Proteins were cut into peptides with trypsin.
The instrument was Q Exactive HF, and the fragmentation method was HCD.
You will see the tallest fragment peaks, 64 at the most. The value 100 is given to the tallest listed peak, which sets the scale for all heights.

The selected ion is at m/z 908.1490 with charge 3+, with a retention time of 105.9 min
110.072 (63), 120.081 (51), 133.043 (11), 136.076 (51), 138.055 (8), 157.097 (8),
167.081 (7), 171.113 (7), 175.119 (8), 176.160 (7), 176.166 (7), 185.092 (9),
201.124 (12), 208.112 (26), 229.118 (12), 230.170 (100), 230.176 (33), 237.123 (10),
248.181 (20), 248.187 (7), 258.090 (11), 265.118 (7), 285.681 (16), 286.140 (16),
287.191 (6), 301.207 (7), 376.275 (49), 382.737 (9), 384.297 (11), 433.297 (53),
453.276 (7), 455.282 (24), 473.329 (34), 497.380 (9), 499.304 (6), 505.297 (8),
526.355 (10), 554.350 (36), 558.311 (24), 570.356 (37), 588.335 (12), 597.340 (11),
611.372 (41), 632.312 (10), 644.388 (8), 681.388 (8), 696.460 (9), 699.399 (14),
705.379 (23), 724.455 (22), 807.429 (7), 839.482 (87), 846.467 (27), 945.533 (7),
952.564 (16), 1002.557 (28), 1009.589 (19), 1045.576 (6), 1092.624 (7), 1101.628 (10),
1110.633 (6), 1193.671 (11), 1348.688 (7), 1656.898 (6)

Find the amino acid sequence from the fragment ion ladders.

Charge 3+ and m/z 908.1490 put the neutral mass of the precursor at 2721.425 Da.

y ladder, starting at 19.018 for water plus a proton, read from the C-terminus:
y1 376.275: +357.257 = K(+229.16)
y2 433.297: +57.022 = G
y3 570.356: +137.059 = H
y4 699.399: +129.043 = possibly E
y5 846.467: +147.068 = F
y6 945.533: +99.066 = V
y7 1002.557: +57.024 = G
y8 1101.628: +99.071 = V
y10 1348.688: +247.060 = a gap that may be C(+57.02) + S (this step gives no order)
From the last y ion up to MH+: 1373.74 = a gap of unknown composition

Starting from a proton (1.007), the b series reads from the N-terminus:
b1 287.191: +286.184 = G with the terminal +229.16
b3 455.282: +168.091 = a gap that may be A + P (this step gives no order)
b4 554.350: +99.068 = V
b5 611.372: +57.022 = G
b6 724.455: +113.083 = L/I
b7 839.482: +115.027 = D
b8 952.564: +113.082 = L/I
b9 1009.589: +57.025 = G
b10 1110.633: +101.044 = T

b 1110.633 plus y 1348.688 differs from the neutral mass plus two protons by 264.12 = a gap that may be T + Y (this step gives no order)

Partial sequence: [TMT6plex]-G<gap 168.091>VGLDLGT<gap 264.12><gap 247.060>VGVF<gap 129.043>HGK[TMT6plex]. L is written for L/I.

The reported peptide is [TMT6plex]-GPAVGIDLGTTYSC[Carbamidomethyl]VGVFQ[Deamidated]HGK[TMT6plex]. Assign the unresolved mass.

- PA: calculated 168.090, observed 168.091
- TY: calculated 264.111, observed 264.12
- SC[Carbamidomethyl]: calculated 247.063, observed 247.060
- Q[Deamidated]: calculated 129.043, observed 129.043
The peptide's calculated mass is 2721.420 Da.

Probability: 0.99
Peak labels:
* 110.072 = imm H
* 120.081 = imm F
* 133.043 = imm C(cam)
* 136.076 = imm Y
* 157.097 = internal VG
* 171.113 = internal AV
* 201.124 = internal ID-CO
* 229.118 = internal ID
* 230.170 = intact tag
* 237.123 = internal TY-CO
* 265.118 = internal TY
* 285.681 = y3 2+
* 286.140 = internal GID
* 287.191 = b1
* 376.275 = y1
* 433.297 = y2
* 455.282 = b3
* 526.355 = a4
* 554.350 = b4
* 570.356 = y3
* 611.372 = b5
* 681.388 = y4-H2O
* 696.460 = a6
* 699.399 = y4
* 724.455 = b6
* 839.482 = b7
* 846.467 = y5
* 945.533 = y6
* 952.564 = b8
* 1002.557 = y7
* 1009.589 = b9
* 1092.624 = b10-H2O
* 1101.628 = y8
* 1110.633 = b10
* 1193.671 = b11-H2O
* 1348.688 = y10